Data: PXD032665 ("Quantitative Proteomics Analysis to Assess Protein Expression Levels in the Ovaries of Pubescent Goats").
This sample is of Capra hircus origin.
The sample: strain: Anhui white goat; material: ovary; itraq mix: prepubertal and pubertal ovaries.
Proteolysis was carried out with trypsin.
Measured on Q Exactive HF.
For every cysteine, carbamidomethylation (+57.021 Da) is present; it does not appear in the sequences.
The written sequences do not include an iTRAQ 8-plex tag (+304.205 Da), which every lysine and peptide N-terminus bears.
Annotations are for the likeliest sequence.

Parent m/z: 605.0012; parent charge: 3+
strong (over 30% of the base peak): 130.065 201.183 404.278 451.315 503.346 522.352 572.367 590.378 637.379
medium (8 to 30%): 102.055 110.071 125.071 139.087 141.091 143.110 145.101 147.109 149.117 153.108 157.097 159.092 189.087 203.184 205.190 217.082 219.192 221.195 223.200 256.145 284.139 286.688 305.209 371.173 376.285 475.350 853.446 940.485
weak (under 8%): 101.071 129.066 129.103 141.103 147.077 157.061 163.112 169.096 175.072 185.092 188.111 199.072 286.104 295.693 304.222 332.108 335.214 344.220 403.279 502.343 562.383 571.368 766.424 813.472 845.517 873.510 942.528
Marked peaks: [(102.055, "imm(E)"), (147.077, "int(SS-28)"), (157.061, "int(SS-18)"), (157.097, "int(SP-28)"), (159.092, "imm(W)"), (175.072, "int(SS)"), (185.092, "int(SP)"), (189.087, "int(SE-28)"), (199.072, "int(SE-18)"), (217.082, "int(SE)"), (256.145, "int(PW-28)"), (284.139, "int(PW)"), (305.209, "cleaved tag"), (332.108, "int(SED)"), (376.285, "a1"), (404.278, "b1"), (451.315, "y1"), (475.350, "a2"), (503.346, "b2"), (522.352, "y2"), (562.383, "a3"), (572.367, "b3-18"), (590.378, "b3"), (637.379, "y3"), (766.424, "y4"), (845.517, "a5"), (853.446, "y5"), (873.510, "b5"), (940.485, "y6"), (942.528, "b6-18")]
Candidates, best first:
  VVSPWSSEDAK | 99%
Calculated mass: 1811.9879 Da
Precursor mass error: -3.4 ppm
Backbone bonds with an ion: 9 of 10
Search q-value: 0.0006
Measured neutral mass: 1811.982 Da
Residues whose order the peaks leave open: P4-W5